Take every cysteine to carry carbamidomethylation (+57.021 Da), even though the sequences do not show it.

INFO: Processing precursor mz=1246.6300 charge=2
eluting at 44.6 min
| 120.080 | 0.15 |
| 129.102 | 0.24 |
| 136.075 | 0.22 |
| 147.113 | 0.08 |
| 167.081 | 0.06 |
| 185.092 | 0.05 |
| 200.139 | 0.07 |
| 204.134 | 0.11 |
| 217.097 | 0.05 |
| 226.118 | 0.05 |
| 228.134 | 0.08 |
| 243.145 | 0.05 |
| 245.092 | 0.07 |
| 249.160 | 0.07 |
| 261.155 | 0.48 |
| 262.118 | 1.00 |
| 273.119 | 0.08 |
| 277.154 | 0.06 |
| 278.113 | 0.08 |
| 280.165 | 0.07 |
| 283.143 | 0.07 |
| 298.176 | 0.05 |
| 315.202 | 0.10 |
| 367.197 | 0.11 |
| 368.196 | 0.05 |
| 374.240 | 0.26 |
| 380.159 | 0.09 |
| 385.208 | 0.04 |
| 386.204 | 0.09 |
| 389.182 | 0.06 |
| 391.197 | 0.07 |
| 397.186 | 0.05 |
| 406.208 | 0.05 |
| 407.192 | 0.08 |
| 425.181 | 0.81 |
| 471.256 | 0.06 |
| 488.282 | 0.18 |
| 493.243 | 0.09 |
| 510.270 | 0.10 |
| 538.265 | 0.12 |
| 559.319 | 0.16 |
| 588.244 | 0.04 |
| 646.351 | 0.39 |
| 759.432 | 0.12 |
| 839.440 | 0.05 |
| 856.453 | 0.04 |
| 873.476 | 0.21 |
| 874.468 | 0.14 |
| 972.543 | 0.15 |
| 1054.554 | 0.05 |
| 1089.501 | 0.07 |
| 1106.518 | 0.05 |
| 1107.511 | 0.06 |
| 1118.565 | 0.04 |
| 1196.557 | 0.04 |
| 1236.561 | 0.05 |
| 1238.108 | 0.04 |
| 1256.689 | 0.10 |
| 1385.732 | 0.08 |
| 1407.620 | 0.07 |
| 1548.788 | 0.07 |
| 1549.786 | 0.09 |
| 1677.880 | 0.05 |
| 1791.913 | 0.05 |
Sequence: FNYIYN(deam)KYEGNIVNISANIGGK
Certainty: doubtful, 30%
What each peak is: 120.080 immonium F, 129.102 y1-H2O+, 136.075 immonium Y, 147.113 y1+, 200.139 int(NI-CO), 204.134 y2+, 228.134 int(NI), 243.145 y3-H2O+, 245.092 b2-NH3+, 249.160 int(YI-CO), 261.155 y3+, 262.118 b2+, 273.119 int(SAN), 277.154 int(YI), 278.113 int(NY), 374.240 y4+, 386.204 int(NISA), 391.197 int(NYI), 397.186 a3+, 407.192 int(YN(deam)K), 425.181 b3+, 471.256 y5-NH3+, 488.282 y5+, 510.270 a4+, 538.265 b4+, 559.319 y6+, 646.351 y7+, 759.432 y8+, 856.453 y9-NH3+, 873.476 y9+, 972.543 y10+, 1089.501 b8-H2O+, 1107.511 b8+, 1236.561 b9+, 1238.108 parent-NH3++, 1256.689 y13+, 1385.732 y14+, 1407.620 b11+, 1548.788 y15+, 1549.786 y15+ iso1, 1791.913 y17+

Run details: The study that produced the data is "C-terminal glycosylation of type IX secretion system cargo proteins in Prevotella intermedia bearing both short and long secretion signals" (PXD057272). Species of origin: Prevotella intermedia ATCC 25611 = DSM 20706. Sample details: strain: ATCC 25611; medium: brain-heart infusion and tryptic soy broth with hemin, vitamin K and cysteine; time: 24 h growth. Enzymatic digestion was performed using trypsin. Data were collected on Orbitrap Fusion Lumos.